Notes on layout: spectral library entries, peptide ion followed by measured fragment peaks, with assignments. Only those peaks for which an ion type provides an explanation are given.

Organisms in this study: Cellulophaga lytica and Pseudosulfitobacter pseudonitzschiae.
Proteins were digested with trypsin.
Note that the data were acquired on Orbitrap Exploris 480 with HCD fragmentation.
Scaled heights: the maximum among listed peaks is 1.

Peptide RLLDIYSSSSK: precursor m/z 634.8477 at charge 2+
129.102 (I=0.730) "y(1)-H2O"
130.086 (I=0.265) "y(1)-NH3"
136.076 (I=0.464) "imm. Y"
147.113 (I=0.707) "y(1)"
216.135 (I=0.244) "y(2)-H2O"
234.145 (I=0.722) "y(2)"
321.177 (I=0.389) "y(3)"
408.209 (I=0.279) "y(4)"
422.242 (I=0.100) "b(7)-H2O++"
495.242 (I=0.375) "y(5)"
498.304 (I=0.962) "b(4)"
611.389 (I=0.507) "b(5)"
625.842 (I=1.000) "parent-H2O++"
658.311 (I=0.152) "y(6)"
771.388 (I=0.465) "y(7)"
774.454 (I=0.616) "b(6)"
843.473 (I=0.170) "b(7)-H2O"
861.490 (I=0.330) "b(7)"
920.527 (I=0.172) "a(8)"
930.509 (I=0.220) "b(8)-H2O"
948.516 (I=0.418) "b(8)"
1007.551 (I=0.335) "a(9)"
1035.549 (I=0.525) "b(9)"
1094.589 (I=0.275) "a(10)"
1104.577 (I=0.147) "b(10)-H2O"
1122.583 (I=0.602) "b(10)"
Assignment confidence: 99%

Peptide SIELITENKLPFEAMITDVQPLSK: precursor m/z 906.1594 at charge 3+
173.129 (I=0.350) "a(2)"
201.123 (I=0.329) "b(2)"
215.140 (I=0.086) "internal-IT"
217.135 (I=0.149) "internal-PF-CO"
234.145 (I=0.144) "y(2)"
245.129 (I=0.156) "internal-PF"
330.166 (I=0.591) "b(3)"
374.171 (I=0.366) "internal-PFE"
425.242 (I=0.096) "b(4)-H2O"
443.249 (I=0.524) "b(4)"
444.283 (I=0.954) "y(4)"
445.209 (I=0.244) "internal-PFEA"
473.237 (I=0.117) "internal-TENK"
554.330 (I=0.087) "y(5)-H2O"
555.315 (I=0.116) "y(5)-NH3"
556.334 (I=0.205) "b(5)"
572.343 (I=0.124) "y(5)"
576.252 (I=0.080) "internal-PFEAM"
671.410 (I=0.286) "y(6)"
757.904 (I=0.113) "b(13)++"
786.431 (I=0.449) "b(7)"
793.427 (I=0.184) "b(14)++"
887.484 (I=1.000) "y(8)"
1000.568 (I=0.521) "y(9)"
1028.568 (I=0.104) "b(9)"
1081.062 (I=0.098) "y(19)++"
1081.564 (I=0.183) "y(19)++ iso1"
1131.605 (I=0.266) "y(10)"
1141.647 (I=0.663) "b(10)"
1202.645 (I=0.149) "y(11)"
1575.817 (I=0.247) "y(14)"
Assignment confidence: 99%

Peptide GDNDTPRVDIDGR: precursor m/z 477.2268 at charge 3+
145.061 (I=0.187) "a(2)"
173.056 (I=0.189) "b(2)"
230.077 (I=0.073) "internal-DN"
232.141 (I=0.621) "y(2)"
347.167 (I=0.096) "y(3)"
455.743 (I=0.087) "y(8)-NH3++"
460.252 (I=0.156) "y(4)"
464.254 (I=1.000) "y(8)++"
514.777 (I=0.535) "y(9)++"
563.284 (I=0.125) "y(10)-H2O++"
572.291 (I=0.433) "y(10)++"
575.277 (I=0.077) "y(5)"
620.801 (I=0.312) "y(11)-NH3++"
629.314 (I=0.666) "y(11)++"
696.368 (I=0.142) "internal-PRVDID"
Assignment confidence: 99%

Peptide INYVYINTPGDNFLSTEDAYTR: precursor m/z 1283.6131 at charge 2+
136.076 (I=0.106) "imm. Y"
228.134 (I=0.480) "b(2)"
263.139 (I=0.100) "internal-YV"
276.167 (I=0.080) "y(2)"
278.114 (I=0.098) "internal-NY"
377.182 (I=0.277) "internal-NYV"
391.198 (I=0.931) "b(3)"
426.202 (I=0.102) "internal-YVY"
439.231 (I=0.085) "y(3)"
462.271 (I=0.119) "a(4)"
473.239 (I=0.083) "b(4)-NH3"
490.266 (I=0.415) "b(4)"
492.246 (I=0.075) "internal-YINT"
510.267 (I=0.293) "y(4)"
540.244 (I=0.259) "internal-NYVY"
636.304 (I=0.134) "b(5)-NH3"
653.329 (I=0.379) "b(5)"
749.388 (I=0.070) "b(6)-NH3"
754.342 (I=0.083) "y(6)"
766.414 (I=0.137) "b(6)"
793.360 (I=0.135) "y(14)++"
855.389 (I=0.113) "y(7)"
942.416 (I=0.284) "y(8)"
981.502 (I=0.110) "b(8)"
1055.499 (I=0.130) "y(9)"
1202.568 (I=0.074) "y(10)"
1316.611 (I=0.215) "y(11)"
1488.668 (I=0.078) "y(13)"
1585.716 (I=1.000) "y(14)"
1686.773 (I=0.189) "y(15)"
1783.789 (I=0.097) "y(16)-NH3"
1800.812 (I=0.313) "y(16)"
1913.887 (I=0.112) "y(17)"
Assignment confidence: 98%

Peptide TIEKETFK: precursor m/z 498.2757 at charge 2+
120.081 (I=0.086) "imm. F"
129.102 (I=0.602) "y(1)-H2O"
130.086 (I=0.111) "y(1)-NH3"
147.113 (I=0.194) "y(1)"
187.144 (I=1.000) "a(2)"
215.139 (I=0.191) "b(2)"
382.204 (I=0.079) "y(6)-H2O++"
395.231 (I=0.085) "y(3)"
447.752 (I=0.128) "y(7)++"
489.263 (I=0.110) "parent-H2O++"
524.274 (I=0.096) "y(4)"
652.363 (I=0.129) "y(5)"
763.399 (I=0.193) "y(6)-H2O"
781.410 (I=0.850) "y(6)"
Assignment confidence: 99%